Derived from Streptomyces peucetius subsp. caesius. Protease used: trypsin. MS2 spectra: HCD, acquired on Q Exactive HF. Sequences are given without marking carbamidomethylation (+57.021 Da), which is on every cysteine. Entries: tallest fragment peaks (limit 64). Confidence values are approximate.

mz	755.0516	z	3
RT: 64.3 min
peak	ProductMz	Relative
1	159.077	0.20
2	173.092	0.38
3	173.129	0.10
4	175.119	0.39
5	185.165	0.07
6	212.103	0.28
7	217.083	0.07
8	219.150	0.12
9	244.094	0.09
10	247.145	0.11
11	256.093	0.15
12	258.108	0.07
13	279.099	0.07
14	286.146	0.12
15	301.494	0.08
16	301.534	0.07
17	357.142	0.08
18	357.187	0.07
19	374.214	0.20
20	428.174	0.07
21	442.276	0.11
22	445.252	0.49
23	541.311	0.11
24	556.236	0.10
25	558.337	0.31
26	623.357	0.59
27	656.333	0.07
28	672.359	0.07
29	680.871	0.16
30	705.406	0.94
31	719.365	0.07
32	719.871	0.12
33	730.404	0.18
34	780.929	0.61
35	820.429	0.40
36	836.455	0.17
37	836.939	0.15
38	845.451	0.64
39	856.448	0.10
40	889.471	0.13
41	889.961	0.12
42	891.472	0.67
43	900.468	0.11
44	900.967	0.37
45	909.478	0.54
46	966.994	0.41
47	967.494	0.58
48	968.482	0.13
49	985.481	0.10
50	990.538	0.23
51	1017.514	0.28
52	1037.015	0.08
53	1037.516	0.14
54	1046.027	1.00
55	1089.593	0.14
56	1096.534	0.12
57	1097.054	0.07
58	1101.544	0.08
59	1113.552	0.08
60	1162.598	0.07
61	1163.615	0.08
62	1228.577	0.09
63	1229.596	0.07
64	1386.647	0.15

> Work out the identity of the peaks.
mz,ion
175.12,y1
374.21,y3
445.25,y4
558.34,y5
705.41,y6
820.43,y7
891.47,y8
990.54,y9
623.36,y11 2+
680.87,y12 2+
730.40,y13 2+
780.93,y14 2+
845.45,y15 2+
909.48,y16 2+
966.99,y17 2+
1017.51,y18 2+
1046.03,y19 2+
173.09,b2
357.19,y3-NH3
541.31,y5-NH3
672.36,y12-NH3 2+
836.94,y15-NH3 2+
900.47,y16-H2O 2+
900.97,y16-NH3 2+
1037.02,y19-H2O 2+
1037.52,y19-NH3 2+
212.10,b3-H2O
428.17,b5-H2O
556.24,b6-H2O
159.08,int TG
217.08,int TD
244.09,int DQ
258.11,int QE
967.49,y17 2+ isotope

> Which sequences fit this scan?
ATGTDQETVDRVVADFLAAQR
Posterior probability: 99%
Alternative assignments: nothing close